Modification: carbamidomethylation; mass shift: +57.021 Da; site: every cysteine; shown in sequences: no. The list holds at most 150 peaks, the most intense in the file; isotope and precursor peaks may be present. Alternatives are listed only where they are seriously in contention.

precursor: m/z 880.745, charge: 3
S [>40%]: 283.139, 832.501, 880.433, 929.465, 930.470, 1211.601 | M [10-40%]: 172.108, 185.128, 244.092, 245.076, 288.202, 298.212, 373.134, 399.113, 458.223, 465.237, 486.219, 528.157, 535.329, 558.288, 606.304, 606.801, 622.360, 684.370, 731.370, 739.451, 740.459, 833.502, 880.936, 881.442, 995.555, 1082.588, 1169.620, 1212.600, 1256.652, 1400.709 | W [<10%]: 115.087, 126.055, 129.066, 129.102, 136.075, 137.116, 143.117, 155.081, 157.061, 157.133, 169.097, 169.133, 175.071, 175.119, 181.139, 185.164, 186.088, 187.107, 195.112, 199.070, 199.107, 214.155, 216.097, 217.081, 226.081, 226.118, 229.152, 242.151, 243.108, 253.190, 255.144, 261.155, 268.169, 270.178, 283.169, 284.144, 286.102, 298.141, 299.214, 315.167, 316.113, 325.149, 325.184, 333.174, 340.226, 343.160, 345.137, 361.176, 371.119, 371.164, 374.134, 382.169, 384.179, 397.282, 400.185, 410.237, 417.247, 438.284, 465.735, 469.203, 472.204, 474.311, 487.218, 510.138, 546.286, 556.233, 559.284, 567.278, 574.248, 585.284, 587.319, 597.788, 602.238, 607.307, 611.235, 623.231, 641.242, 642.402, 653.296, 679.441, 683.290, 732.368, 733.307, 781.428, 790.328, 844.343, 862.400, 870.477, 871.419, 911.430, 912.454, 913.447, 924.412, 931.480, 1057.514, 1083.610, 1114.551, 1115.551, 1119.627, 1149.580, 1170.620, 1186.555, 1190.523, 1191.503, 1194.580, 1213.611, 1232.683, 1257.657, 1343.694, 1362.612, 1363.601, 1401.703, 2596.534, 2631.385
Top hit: DEAGIVSQEEQGGQPGQPTGQEELR at M+1
Estimated confidence: highly likely, 90%
PTMs: none | Formula: C107H171N33O45 | Theoretical neutral mass: 2638.2107 Da | Intensity explained: 40% | From protein: WD repeat-containing protein 81 (WDR81, Q562E7) | Taxon: Homo sapiens | Observed mass: 2639.213 Da (M+1 peak)
Assigned peaks: 175.119 (y1); 288.202 (y2); 417.247 (y3); 546.286 (y4); 731.370 (y6); 929.465 (y8); 465.237 (y8^2+); 1057.514 (y9); 1114.551 (y10); 1211.601 (y11); 606.304 (y11^2+); 245.076 (b2); 316.113 (b3); 373.134 (b4); 486.219 (b5); 585.284 (b6); 1194.580 (y11-NH3); 597.788 (y11-NH3^2+); 911.430 (y17-H2O^2+); 567.278 (b6-H2O); 217.081 (a2); 345.137 (a4); 458.223 (a5); 242.151 (internal AGI); 243.108 (internal QGG); 283.139 (internal GQP); 315.167 (internal VSQ); 371.164 (internal QGGQ); 284.144 (internal GQP M+1); 374.134 (b4 M+1); 465.735 (y8^2+ M+1); 606.801 (y11^2+ M+1); 607.307 (y11^2+ M+2); 732.368 (y6 M+1); 930.470 (y8 M+1); 931.480 (y8 M+2); 1115.551 (y10 M+1); 1212.600 (y11 M+1); 1213.611 (y11 M+2)

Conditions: organism=Homo sapiens. Conditions of this sample: material: primary proximal tubular epithelial cells; method: SILAC spike-in (heavy reference), Q Exactive. The technique used to fragment the peptides was HCD.